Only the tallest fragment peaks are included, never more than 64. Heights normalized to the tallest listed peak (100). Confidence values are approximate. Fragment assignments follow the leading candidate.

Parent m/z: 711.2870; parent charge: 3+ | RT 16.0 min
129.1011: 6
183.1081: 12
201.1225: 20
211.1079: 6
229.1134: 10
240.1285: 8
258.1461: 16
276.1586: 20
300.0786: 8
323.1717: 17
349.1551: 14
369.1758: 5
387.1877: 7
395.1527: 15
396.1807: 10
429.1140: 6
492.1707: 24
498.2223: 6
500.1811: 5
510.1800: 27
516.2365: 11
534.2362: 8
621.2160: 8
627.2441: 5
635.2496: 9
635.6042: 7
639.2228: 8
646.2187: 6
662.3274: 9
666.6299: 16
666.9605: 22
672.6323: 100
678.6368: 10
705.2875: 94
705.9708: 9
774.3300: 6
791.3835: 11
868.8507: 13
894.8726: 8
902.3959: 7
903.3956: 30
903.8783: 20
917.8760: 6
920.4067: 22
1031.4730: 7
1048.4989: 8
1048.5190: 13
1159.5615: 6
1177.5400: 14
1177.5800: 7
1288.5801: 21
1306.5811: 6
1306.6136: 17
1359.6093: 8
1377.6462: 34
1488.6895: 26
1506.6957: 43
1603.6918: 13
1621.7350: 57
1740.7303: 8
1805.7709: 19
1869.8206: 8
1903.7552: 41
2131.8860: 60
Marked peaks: {"276.1586": "y2+", "534.2362": "y4+", "662.3274": "y5+", "791.3835": "y6+", "920.4067": "y7+", "1048.5190": "y8+", "1177.5400": "y9+", "1306.6136": "y10+", "1377.6462": "y11+", "1506.6957": "y12+", "1621.7350": "y13+", "1903.7552": "y15+", "635.2496": "y15+++", "258.1461": "y2-H2O+", "387.1877": "y3-H2O+", "516.2365": "y4-H2O+", "902.3959": "y7-H2O+", "903.3956": "y7-NH3+", "1031.4730": "y8-NH3+", "1159.5615": "y9-H2O+", "1288.5801": "y10-H2O+", "1359.6093": "y11-H2O+", "1488.6895": "y12-H2O+", "1603.6918": "y13-H2O+", "1805.7709": "y15-H3PO4+", "211.1079": "b2-H2O+", "201.1225": "a2+", "678.6368": "precursor-H3PO4+++", "705.2875": "precursor-H2O+++"}
ID: EVS(+79.97)DDEAEEKEEKEEEK (high, 99%)
Mods: phosphorylation on S3; Monoisotopic mass: 2130.8366 Da; Mass error: +1.2 ppm; Explained intensity: 54%; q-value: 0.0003

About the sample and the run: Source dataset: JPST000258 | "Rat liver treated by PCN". This one is from Rattus rattus. Conditions of this sample: material: liver. Proteins were subjected to digestion with trypsin. The instrument was TripleTOF 5600.